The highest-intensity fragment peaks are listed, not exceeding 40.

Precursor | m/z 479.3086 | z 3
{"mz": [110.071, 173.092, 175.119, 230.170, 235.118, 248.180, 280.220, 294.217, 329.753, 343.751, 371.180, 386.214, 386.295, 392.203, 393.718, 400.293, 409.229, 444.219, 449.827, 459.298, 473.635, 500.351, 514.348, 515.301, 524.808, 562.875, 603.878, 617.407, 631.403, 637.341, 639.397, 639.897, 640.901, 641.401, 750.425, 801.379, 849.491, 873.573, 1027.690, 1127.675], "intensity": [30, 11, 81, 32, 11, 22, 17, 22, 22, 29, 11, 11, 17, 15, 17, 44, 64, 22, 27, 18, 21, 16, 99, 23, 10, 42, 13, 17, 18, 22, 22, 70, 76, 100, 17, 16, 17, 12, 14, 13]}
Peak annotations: 175.119 y1; 409.229 y3; 637.341 y5; 750.425 y6; 849.491 y7; 294.217 b1^2; 343.751 b2^2; 400.293 b3^2; 449.827 b4^2; 1027.690 b5; 514.348 b5^2; 562.875 b6^2; 631.403 b7^2; 392.203 y3-NH3; 473.635 precursor-NH3^3; 235.118 int. PH; 110.071 immonium H; 230.170 intact tag
Possible identities:
- (tmt)-K(tmt)VIVEPHR 99%
Modifications: a TMT 6/10/11-plex tag on the N-terminus and a TMT 6/10/11-plex tag on K1; Elemental formula: C60[13C]8H116N16[15N]2O15; Error: -2.6 ppm; Matched intensity: 52%; Bond coverage: 7 of 7; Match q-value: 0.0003; Organism: Chaetomium thermophilum; Neutral mass: 1434.904 Da; Residues the ladder does not order: none

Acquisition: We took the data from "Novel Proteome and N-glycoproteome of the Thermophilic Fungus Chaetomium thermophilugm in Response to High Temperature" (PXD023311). The sample originates from Thermochaetoides thermophila. The sample: strain: CGMCC 3.17990; material: mycelium; medium: CCM medium; time: 3 days growth; temperature: 30, 50 and 55 °C mixed in one TMT set; fraction: 1. Digestion enzyme: trypsin. Instrument: Q Exactive Plus, HCD.